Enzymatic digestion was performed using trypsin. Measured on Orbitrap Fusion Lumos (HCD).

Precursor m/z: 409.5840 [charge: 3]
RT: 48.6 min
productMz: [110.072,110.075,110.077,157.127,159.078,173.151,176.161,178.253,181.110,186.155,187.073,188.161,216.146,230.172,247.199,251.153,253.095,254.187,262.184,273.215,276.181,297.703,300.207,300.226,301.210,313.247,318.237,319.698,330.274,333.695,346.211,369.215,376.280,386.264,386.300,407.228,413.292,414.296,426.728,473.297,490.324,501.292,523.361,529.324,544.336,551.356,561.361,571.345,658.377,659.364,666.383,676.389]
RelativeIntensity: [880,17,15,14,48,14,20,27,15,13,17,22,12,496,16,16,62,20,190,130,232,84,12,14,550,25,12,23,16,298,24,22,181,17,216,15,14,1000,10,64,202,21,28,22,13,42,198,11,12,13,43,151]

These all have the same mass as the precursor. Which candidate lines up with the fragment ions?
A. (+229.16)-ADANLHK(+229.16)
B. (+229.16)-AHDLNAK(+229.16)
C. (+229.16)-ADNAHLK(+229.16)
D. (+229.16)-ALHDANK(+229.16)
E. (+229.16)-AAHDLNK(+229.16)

D
b and y ion matches: 2 for A, 5 for B, 2 for C, 12 for D and 4 for E.

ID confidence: 0.99
Ion assignments: 110.072: immonium H | 159.078: internal-DA-CO | 187.073: internal-DA | 230.172: cleaved tag | 251.153: internal-LH | 253.095: internal-HD | 273.215: a1 | 276.181: b3(2+) | 301.210: b1 | 333.695: b4(2+) | 369.215: b5(2+) | 376.280: y1 | 386.300: a2 | 407.228: y5(2+) | 414.296: b2 | 473.297: y2-NH3 | 490.324: y2 | 523.361: a3 | 544.336: y3-NH3 | 551.356: b3 | 561.361: y3 | 658.377: y4-H2O | 659.364: y4-NH3 | 666.383: b4 | 676.389: y4